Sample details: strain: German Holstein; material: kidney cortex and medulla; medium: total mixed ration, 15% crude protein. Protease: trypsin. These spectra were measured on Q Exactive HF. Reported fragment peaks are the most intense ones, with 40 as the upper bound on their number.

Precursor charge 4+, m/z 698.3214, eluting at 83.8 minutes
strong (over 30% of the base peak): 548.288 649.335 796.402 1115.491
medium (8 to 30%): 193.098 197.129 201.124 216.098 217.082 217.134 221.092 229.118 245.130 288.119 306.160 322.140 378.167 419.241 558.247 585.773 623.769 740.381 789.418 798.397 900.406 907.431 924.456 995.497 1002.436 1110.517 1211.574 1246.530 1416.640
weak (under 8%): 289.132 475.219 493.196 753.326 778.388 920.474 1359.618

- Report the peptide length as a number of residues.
  23 amino acid residues.

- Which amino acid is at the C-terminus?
  Arginine [R].

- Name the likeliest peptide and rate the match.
  LDWSHNFTNMLGYTDAQFTELMR
Conf.: almost certain

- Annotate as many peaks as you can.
  193.10 = int GY-28, 201.12 = a2, 216.10 = int TN, 217.08 = int TD, 221.09 = int GY, 229.12 = b2, 245.13 = int ML, 288.12 = int TDA, 289.13 = y2-17, 306.16 = y2, 322.14 = int GYT, 378.17 = int FTE, 419.24 = y3, 475.22 = int TELM, 548.29 = y4, 558.25 = b9(2+), 623.77 = b10(2+), 649.34 = y5, 753.33 = b6, 778.39 = y6-18, 796.40 = y6, 900.41 = b7, 907.43 = y7-17, 924.46 = y7, 995.50 = y8, 1110.52 = y9, 1115.49 = b9, 1211.57 = y10, 1246.53 = b10, 1359.62 = b11, 1416.64 = b12

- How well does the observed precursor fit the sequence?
  Expected m/z 698.3217; deviation -0.5 ppm.

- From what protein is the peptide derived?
  Citrate synthase, mitochondrial (CS, Q29RK1), residues 234 to 256.